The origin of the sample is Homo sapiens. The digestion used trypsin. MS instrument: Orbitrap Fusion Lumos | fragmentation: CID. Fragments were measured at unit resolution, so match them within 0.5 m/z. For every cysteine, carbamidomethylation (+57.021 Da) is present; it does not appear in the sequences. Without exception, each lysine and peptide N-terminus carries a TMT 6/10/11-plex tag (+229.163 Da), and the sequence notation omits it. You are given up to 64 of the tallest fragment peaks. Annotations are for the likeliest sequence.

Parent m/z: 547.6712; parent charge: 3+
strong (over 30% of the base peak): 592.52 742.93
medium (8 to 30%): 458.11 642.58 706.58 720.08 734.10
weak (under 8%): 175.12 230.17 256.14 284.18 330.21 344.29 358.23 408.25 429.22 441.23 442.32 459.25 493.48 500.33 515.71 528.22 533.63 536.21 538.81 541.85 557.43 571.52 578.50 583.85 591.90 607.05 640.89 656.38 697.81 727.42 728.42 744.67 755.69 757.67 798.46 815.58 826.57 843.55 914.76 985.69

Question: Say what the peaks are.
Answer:
592.52  b8 2+
734.10  b10 2+
642.58  y10 2+
458.11  y3 or y5 2+
441.23  y3-NH3
607.05  y9 2+
557.43  b4
727.42  b6
358.23  b1
656.38  b5
541.85  parent-H2O 3+
493.48  y6 2+
571.52  y8 2+
500.33  b3
429.22  b2
815.58  y4
826.57  b7
985.69  y6
175.12  y1
442.32  y3-NH3 isotope
728.42  b6 isotope

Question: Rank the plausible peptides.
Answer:
1) QAAGVAVKPWR - almost certain, 99%

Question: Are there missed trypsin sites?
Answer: No, none.